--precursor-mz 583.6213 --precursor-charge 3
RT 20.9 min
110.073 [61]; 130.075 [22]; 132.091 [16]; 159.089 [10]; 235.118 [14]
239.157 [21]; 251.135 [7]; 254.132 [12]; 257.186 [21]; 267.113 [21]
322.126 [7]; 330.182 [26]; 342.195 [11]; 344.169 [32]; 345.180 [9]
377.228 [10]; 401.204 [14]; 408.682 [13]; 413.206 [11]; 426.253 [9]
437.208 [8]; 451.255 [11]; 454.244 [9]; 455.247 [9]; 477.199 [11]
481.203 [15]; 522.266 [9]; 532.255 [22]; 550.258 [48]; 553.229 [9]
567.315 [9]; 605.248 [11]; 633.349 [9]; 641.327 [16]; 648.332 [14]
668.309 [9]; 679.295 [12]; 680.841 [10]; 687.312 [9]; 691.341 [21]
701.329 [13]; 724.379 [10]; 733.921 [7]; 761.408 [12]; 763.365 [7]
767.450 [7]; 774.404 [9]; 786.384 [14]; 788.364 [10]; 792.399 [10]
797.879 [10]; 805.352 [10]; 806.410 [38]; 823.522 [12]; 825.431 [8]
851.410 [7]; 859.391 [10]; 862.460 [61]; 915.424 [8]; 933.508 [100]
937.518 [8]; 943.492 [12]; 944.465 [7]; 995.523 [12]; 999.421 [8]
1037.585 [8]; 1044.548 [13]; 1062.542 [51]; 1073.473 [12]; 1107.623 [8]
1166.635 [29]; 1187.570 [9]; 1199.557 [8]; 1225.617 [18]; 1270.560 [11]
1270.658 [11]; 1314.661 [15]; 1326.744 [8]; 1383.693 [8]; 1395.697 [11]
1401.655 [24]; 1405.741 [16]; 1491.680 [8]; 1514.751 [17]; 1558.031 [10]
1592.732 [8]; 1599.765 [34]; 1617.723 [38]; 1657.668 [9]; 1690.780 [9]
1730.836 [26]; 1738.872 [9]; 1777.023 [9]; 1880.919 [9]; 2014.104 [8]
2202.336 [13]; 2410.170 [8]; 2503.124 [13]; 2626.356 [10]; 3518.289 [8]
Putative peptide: HPISDHEATLRCWAL 50%; HPLSDHEATLRCWAL 50%
Peak labels for the first candidate: 648.332 is y5, 761.408 is y6, 862.460 is y7, 933.508 is y8, 1062.542 is y9, 1401.655 is y12, 701.329 is y12²⁺, 1514.751 is y13, 806.410 is y14²⁺, 235.118 is b2, 550.258 is b5, 687.312 is b6, 344.169 is b6²⁺, 408.682 is b7²⁺, 1044.548 is y9-H2O, 797.879 is y14-NH3²⁺, 532.255 is b5-H2O, 1599.765 is b14-H2O, 522.266 is a5, 413.206 is internal PISD, 110.073 is imm(H), 159.089 is imm(W)

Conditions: The sample was obtained from Homo sapiens. Sample conditions: run type: fraction series; strain: IHW09052; material: HLA-homozygous B lymphoblastoid cells; medium: RPMI with 15% fetal bovine serum and sodium pyruvate; extract: HLA-DQ-bound peptides (SPVL3 antibody affinity eluate); fraction: RP-HPLC fraction 23. No digest: the peptides were measured without adding a protease. Tandem mass spectra were obtained on TripleTOF 5600.